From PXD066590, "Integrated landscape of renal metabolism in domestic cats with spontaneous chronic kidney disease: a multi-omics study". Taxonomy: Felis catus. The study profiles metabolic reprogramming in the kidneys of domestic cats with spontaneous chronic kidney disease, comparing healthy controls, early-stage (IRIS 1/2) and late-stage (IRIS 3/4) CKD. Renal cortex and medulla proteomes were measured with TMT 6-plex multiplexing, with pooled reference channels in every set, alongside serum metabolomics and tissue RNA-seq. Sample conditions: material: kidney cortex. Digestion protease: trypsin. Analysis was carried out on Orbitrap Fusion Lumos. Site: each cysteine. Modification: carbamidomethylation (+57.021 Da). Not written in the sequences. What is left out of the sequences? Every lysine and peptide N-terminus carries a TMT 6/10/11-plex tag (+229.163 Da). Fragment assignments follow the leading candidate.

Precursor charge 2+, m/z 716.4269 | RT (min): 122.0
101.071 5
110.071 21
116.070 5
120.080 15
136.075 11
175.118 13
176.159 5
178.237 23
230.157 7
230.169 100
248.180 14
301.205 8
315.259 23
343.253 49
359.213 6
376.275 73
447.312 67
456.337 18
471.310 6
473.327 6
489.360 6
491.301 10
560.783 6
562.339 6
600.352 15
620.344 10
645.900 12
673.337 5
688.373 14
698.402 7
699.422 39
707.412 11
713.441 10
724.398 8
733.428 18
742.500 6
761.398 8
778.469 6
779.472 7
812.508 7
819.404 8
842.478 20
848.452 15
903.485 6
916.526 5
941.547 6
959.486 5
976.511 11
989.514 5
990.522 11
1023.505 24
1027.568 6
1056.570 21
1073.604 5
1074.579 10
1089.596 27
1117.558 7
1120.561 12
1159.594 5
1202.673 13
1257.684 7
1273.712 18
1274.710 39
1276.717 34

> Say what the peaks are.
230.17 is intact tag | 376.28 is y1 | 343.25 is b1 | 699.42 is b4 | 1089.60 is y7 | 315.26 is a1 | 1056.57 is b7 | 456.34 is b2 | 733.43 is y4 | 848.45 is y5 | 976.51 is y6 | 707.41 is precursor-H2O^2+ | 491.30 is y2 | 620.34 is y3 | 812.51 is b5 | 941.55 is b6 | 959.49 is y6-NH3 | 101.07 is immonium Q

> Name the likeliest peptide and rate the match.
#1 ILQDLEDK | 99%

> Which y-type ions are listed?
y1, y2, y3, y4, y5, y6 and y7.

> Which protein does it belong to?
Pleckstrin homology domain containing A7 (PLEKHA5, A0ABI7XND1), residues 751 to 758.

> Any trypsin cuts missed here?
None present.

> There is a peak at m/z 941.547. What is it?
The annotation at m/z 941.547 is b6, which stands for the first 6 residues (ILQDLE), charge 1+.